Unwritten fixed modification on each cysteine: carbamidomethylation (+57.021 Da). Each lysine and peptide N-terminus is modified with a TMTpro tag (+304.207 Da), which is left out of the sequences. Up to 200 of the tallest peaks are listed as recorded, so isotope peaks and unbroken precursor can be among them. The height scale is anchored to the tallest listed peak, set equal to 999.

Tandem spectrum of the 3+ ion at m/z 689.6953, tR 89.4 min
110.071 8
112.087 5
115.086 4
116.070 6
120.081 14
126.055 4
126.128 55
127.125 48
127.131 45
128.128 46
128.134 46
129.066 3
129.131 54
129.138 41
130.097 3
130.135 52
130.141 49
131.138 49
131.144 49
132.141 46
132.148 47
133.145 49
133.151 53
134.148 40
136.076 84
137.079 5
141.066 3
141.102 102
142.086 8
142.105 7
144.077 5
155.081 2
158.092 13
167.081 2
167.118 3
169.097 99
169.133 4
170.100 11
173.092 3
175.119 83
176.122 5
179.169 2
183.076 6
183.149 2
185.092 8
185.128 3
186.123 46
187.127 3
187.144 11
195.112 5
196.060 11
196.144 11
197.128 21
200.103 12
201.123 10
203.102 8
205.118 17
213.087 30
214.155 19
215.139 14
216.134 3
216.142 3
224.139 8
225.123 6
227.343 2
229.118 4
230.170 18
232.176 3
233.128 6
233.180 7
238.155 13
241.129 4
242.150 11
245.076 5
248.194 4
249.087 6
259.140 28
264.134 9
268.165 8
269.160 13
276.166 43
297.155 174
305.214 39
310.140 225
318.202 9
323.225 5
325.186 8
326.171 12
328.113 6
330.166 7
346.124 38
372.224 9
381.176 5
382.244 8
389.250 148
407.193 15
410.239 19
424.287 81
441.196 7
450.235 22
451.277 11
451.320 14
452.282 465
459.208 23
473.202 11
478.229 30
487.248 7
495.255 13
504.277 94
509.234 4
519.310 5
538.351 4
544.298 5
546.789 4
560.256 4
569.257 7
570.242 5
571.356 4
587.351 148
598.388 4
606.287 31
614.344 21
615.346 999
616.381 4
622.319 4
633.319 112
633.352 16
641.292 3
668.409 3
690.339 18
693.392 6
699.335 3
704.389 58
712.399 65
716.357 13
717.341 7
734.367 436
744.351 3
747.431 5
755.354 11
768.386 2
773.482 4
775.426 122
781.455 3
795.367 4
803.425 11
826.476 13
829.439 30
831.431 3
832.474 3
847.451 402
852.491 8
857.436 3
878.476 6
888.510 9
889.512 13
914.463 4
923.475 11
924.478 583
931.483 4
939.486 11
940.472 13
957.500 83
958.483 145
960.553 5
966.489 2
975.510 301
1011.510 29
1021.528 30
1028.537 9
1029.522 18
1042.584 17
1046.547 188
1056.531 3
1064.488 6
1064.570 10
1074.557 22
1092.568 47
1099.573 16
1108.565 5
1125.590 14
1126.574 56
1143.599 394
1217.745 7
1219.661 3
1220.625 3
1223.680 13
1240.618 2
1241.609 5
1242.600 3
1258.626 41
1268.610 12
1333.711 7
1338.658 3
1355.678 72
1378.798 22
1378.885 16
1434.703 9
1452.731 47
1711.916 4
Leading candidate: FYPPDPAQLTEDITR, confident
PTMs: only the fixed ones
Formula: C88[13C]7H144N20[15N]2O29
Calculated monoisotopic mass: 2066.0645 Da
Precursor mass error: -0.2 ppm
Explained intensity: 88%
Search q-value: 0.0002
Stretches of unproven order: none
Interpreted peaks:
112.087 → imm. R-NH3
120.081 → imm. F
126.128 → tag reporter
127.125 → tag reporter
127.131 → tag reporter
128.128 → tag reporter
128.134 → tag reporter
129.131 → tag reporter
129.138 → tag reporter
130.135 → tag reporter
130.141 → tag reporter
131.138 → tag reporter
131.144 → tag reporter
132.141 → tag reporter
132.148 → tag reporter
133.145 → tag reporter
133.151 → tag reporter
134.148 → tag reporter
136.076 → imm. Y
137.079 → imm. Y 13C
141.102 → internal-PA-CO
142.105 → internal-PA-CO 13C
158.092 → y1-NH3
167.118 → internal-PP-CO
169.097 → internal-PA
170.100 → internal-PA 13C
175.119 → y1
176.122 → y1 13C
185.092 → internal-PD-CO
186.123 → y3-H2O^2+
187.144 → internal-LT-CO
195.112 → internal-PP
197.128 → internal-LT-H2O
200.103 → internal-AQ
201.123 → internal-DI-CO
213.087 → internal-PD
214.155 → internal-QL-CO
215.139 → internal-LT
216.142 → internal-LT 13C
229.118 → internal-DI
242.150 → internal-QL
245.076 → internal-ED
259.140 → y2-NH3
276.166 → y2
297.155 → internal-PAQ
305.214 → tag ion
310.140 → internal-PPD
328.113 → internal-TED-H2O
330.166 → internal-DIT
346.124 → internal-TED
372.224 → y3-NH3
381.176 → internal-PDPA
389.250 → y3
407.193 → internal-PPDP
410.239 → internal-PAQL
424.287 → a1
452.282 → b1
459.208 → internal-LTED
473.202 → internal-YPPD
478.229 → internal-PPDPA
487.248 → y4-NH3
504.277 → y4
509.234 → internal-PDPAQ
587.351 → a2
606.287 → internal-PPDPAQ
615.346 → b2
622.319 → internal-PDPAQL
633.319 → y5
712.399 → b3
716.357 → y6-H2O
717.341 → y6-NH3
734.367 → y6
829.439 → y7-H2O
847.451 → y7
924.478 → b5
957.500 → y8-H2O
958.483 → y8-NH3
975.510 → y8
1021.528 → b6
1028.537 → y9-H2O
1029.522 → y9-NH3
1046.547 → y9
1064.570 → a7
1074.557 → b7-H2O
1092.568 → b7
1125.590 → y10-H2O
1126.574 → y10-NH3
1143.599 → y10
1220.625 → b8
1240.618 → y11-H2O
1241.609 → y11-NH3
1258.626 → y11
1333.711 → b9
1338.658 → y12-NH3
1355.678 → y12
1452.731 → y13

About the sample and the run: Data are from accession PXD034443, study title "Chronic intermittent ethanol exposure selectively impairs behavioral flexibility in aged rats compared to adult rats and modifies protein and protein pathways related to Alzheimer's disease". The origin of the sample is Rattus norvegicus. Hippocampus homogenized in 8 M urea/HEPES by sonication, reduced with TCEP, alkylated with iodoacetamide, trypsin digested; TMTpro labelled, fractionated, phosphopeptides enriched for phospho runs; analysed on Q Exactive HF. Recorded for this sample: material: hippocampus; time: young adult (8 weeks old at start); tmt mix: ethanol gavage and water gavage rats; fraction: 24. Peptides were produced with trypsin as the protease. The data come from Q Exactive HF.